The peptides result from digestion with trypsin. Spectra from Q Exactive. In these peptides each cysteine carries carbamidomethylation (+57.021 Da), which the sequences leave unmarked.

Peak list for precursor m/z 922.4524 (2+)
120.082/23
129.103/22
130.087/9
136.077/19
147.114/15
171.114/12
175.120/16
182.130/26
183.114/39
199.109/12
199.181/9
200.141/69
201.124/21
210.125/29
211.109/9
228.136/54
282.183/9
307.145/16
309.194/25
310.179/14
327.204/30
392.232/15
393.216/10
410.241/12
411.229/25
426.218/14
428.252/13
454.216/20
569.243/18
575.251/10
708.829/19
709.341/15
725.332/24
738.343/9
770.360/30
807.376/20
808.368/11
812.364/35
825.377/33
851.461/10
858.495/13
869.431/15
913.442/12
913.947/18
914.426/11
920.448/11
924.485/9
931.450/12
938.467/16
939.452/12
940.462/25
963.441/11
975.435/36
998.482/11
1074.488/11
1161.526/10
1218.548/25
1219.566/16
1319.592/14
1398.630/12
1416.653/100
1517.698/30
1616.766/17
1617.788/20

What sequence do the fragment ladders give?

For precursor m/z 922.4524 and charge 2+: neutral mass 1842.890 Da.

Start at 19.018 (water plus a proton) and follow the y series from the C-terminus:
y1 147.114: +128.096 = K
y2 307.145: +160.031 = C(+57.02)
y3 454.216: +147.071 = F
y4 569.243: +115.027 = D
y(n) 725.332: +156.089 = a gap that may be R, or G + V (this step gives no order)
y(n) 812.364: +87.032 = S
y(n) 975.435: +163.071 = Y
y(n) 1074.488: +99.053 = V
y(n) 1161.526: +87.038 = S
y(n) 1218.548: +57.022 = G
y(n) 1319.592: +101.044 = T
y(n) 1416.653: +97.061 = P
y(n) 1517.698: +101.045 = T
y(n) 1616.766: +99.068 = V
Step from the last y ion to MH+: 227.13 = a gap that may be A + R, or L/I + N, or Q + V (this step gives no order)

From a start of one proton (1.007), the b ions read from the N-terminal end:
b2 228.136: +227.129 = a gap that may be A + R, or L/I + N, or Q + V (this step gives no order)
b3 327.204: +99.068 = V
b4 428.252: +101.048 = T

These singly charged ions give only part of the sequence: (227.129 Da)VTPTGSVYS(156.089 Da)DFCK.

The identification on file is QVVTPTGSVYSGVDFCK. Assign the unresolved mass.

- QV: calculated 227.127, observed 227.129
- GV: calculated 156.090, observed 156.089
The peptide's calculated mass is 1842.882 Da.

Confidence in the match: secure, 99%
Labelled peaks: 147.114: y1, 307.145: y2, 454.216: y3, 569.243: y4, 725.332: y6, 812.364: y7, 975.435: y8, 1074.488: y9, 1161.526: y10, 1218.548: y11, 1319.592: y12, 1416.653: y13, 708.829: y13^2+, 1517.698: y14, 1616.766: y15, 228.136: b2, 327.204: b3, 428.252: b4, 129.103: y1-18, 130.087: y1-17, 1398.630: y13-18, 210.125: b2-18, 211.109: b2-17, 309.194: b3-18, 310.179: b3-17, 410.241: b4-18, 411.229: b4-17, 851.461: b9-18, 200.141: a2, 913.442: p-18^2+, 913.947: p-17^2+, 171.114: internal TP-28, 183.114: internal VT-18, 199.109: internal TP, 201.124: internal VT, 120.082: immonium F, 136.077: immonium Y